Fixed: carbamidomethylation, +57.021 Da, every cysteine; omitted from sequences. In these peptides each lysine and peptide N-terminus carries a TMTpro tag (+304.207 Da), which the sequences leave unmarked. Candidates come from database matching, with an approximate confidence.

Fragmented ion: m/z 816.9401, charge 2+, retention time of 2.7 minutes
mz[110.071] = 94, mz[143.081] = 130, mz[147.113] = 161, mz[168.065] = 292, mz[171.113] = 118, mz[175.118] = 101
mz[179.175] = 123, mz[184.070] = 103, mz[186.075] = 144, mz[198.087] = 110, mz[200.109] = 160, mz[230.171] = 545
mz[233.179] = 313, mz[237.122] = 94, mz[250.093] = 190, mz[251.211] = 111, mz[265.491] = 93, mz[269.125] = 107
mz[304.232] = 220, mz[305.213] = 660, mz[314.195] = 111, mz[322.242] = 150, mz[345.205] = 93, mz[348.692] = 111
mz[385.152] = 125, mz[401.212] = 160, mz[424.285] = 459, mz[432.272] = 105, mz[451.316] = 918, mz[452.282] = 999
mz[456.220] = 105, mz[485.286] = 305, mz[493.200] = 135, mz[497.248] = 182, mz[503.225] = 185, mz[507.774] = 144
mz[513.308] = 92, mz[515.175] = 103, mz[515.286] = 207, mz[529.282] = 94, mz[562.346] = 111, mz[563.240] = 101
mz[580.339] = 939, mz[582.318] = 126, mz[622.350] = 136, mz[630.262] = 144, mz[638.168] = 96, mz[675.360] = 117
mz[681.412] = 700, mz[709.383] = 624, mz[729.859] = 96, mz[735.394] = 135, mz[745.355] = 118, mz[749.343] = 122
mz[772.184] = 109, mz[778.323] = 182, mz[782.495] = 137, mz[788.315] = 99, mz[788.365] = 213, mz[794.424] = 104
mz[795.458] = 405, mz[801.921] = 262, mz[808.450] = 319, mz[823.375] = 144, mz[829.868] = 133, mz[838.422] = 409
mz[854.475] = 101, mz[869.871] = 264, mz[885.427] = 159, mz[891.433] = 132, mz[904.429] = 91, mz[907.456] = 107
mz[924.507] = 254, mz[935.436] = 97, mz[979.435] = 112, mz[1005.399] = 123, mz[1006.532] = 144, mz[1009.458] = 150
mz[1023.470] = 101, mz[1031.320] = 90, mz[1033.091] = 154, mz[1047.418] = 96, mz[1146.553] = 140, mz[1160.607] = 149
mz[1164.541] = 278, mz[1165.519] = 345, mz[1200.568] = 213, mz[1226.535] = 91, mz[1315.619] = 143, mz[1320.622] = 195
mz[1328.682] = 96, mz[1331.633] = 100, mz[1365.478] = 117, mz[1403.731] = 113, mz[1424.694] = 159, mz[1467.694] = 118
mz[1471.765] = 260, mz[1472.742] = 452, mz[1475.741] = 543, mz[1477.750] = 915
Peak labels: 451.316 y(1) +K, 681.412 y(3) +TE, 795.458 y(4) +N, 924.507 y(5) +E, 452.282 b(1) +F, 580.339 b(2) +Q, 709.383 b(3) +E, 838.422 b(4) +E, 562.346 y(2)-H2O, 907.456 y(5)-NH3, 935.436 b(5)-NH3, 1164.541 b(7)-H2O, 1165.519 b(7)-NH3, 424.285 a(1), 305.213 tag ion
Leading candidate: FQEENTEK, probability 98%
Elemental formula: C59[13C]14H115N13[15N]4O24; Calculated mass: 1631.8652 Da; Cleavages seen: 6 of 7; Neutral mass: 1631.866 Da

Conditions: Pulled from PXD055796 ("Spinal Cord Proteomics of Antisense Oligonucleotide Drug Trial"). Species of origin: Homo sapiens. Recorded for this sample: run type: fraction series; material: spinal cord tissue; extract: high-pH reversed-phase peptide fraction; fraction: 57. Proteins were proteolysed with trypsin. The fragmentation method was HCD, and the measurements were made on Orbitrap Astral.